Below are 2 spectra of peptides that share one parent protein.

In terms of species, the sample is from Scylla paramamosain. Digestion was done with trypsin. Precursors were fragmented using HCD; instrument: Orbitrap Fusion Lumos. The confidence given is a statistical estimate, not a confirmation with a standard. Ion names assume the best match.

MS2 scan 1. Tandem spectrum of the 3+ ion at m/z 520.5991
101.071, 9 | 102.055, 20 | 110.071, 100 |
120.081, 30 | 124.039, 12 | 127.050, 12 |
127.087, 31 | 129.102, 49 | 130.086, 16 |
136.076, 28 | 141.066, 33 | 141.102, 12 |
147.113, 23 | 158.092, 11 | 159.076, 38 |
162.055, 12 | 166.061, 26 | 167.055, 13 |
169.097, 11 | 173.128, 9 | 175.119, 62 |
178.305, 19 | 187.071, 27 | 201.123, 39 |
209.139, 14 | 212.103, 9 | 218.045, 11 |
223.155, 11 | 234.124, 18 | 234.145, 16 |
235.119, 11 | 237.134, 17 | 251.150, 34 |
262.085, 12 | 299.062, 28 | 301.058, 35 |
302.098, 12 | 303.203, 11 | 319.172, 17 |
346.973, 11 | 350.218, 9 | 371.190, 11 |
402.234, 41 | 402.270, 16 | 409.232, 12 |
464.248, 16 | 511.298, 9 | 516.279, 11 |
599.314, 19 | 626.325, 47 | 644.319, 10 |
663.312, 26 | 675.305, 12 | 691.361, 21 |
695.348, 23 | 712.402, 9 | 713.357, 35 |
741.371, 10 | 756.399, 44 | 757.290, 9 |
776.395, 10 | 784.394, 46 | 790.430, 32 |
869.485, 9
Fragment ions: 129.10 [y1-H2O+], 130.09 [y1-NH3+], 147.11 [y1+], 175.12 [b3-H2O++], 234.15 [y2+], 237.13 [b2-NH3+], 350.22 [b3-NH3+], 402.23 [y4+], 511.30 [b5+], 516.28 [y5+], 599.31 [y6-CH4SO+], 626.33 [b6+], 663.31 [y6+], 695.35 [b7-H2O+], 712.40 [y7-CH4SO+], 713.36 [b7+], 756.40 [a8+], 776.40 [y7+], 784.39 [b8+]
Suggested sequence: RPISGDSAIM[Oxidation]NPASK, confident

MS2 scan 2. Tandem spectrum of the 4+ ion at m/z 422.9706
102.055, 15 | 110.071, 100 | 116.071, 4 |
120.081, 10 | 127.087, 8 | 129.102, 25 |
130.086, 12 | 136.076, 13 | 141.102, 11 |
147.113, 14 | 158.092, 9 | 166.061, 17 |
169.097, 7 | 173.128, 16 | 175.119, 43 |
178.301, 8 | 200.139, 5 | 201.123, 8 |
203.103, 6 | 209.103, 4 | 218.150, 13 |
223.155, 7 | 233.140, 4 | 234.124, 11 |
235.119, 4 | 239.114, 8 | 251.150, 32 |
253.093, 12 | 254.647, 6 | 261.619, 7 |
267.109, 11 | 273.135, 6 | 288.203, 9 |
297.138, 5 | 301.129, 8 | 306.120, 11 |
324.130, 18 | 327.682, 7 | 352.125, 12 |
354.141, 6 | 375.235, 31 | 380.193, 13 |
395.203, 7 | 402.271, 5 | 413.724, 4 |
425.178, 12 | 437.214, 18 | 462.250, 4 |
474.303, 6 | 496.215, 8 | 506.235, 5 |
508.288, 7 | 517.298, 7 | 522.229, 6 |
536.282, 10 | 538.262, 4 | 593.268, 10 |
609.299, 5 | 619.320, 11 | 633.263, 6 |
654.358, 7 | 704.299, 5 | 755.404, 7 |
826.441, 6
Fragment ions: 102.06 [imm E], 110.07 [imm H], 129.10 [y1-H2O+], 130.09 [y1-NH3+], 147.11 [y1+], 200.14 [y2-H2O+], 201.12 [y2-NH3+], 218.15 [y2+], 223.16 [a2+], 233.14 [b2-H2O+], 251.15 [b2+], 306.12 [HEG-H2O internal], 324.13 [HEG internal], 327.68 [y6++], 354.14 [THD internal], 380.19 [b3+], 402.27 [y4+], 413.72 [y8++], 425.18 [ATHD internal], 437.21 [b4+], 462.25 [y9++], 508.29 [a5+], 517.30 [y5+], 522.23 [PATHD internal], 536.28 [b5+], 593.27 [PATHDA internal], 619.32 [b6-H2O+], 654.36 [y6+], 755.40 [y7+], 826.44 [y8+]
Suggested sequence: IHEGVTEPATHDAIAK, confident

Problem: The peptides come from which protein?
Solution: Clathrin heavy chain (O3P69_010725, A0AAW0TFG8).